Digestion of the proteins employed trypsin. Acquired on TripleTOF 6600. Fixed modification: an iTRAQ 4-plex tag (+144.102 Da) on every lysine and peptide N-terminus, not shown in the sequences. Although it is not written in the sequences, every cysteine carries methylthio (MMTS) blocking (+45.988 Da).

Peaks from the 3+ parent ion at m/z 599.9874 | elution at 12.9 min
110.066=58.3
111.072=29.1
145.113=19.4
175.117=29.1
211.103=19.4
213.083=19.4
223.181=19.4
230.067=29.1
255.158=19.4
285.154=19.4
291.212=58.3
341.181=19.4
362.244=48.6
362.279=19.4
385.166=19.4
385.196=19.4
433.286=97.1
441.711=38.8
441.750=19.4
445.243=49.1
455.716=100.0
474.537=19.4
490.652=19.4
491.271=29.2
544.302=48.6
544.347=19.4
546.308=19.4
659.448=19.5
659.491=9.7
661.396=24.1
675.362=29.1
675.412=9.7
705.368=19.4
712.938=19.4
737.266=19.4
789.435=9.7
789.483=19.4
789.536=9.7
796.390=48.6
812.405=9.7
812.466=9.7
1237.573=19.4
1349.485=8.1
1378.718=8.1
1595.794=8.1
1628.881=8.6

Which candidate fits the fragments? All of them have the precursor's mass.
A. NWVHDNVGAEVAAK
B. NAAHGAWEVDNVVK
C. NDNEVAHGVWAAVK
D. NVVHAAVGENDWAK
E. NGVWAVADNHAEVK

A
Matches among the b and y ions: 7 for A, 1 for B, 1 for C, 1 for D and 1 for E.

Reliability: 0.99
Explained peaks:
- y1, 291.212
- b4²⁺, 341.181
- y3, 433.286
- b6²⁺, 455.716
- b3, 544.302
- y5, 661.396
- b5, 796.390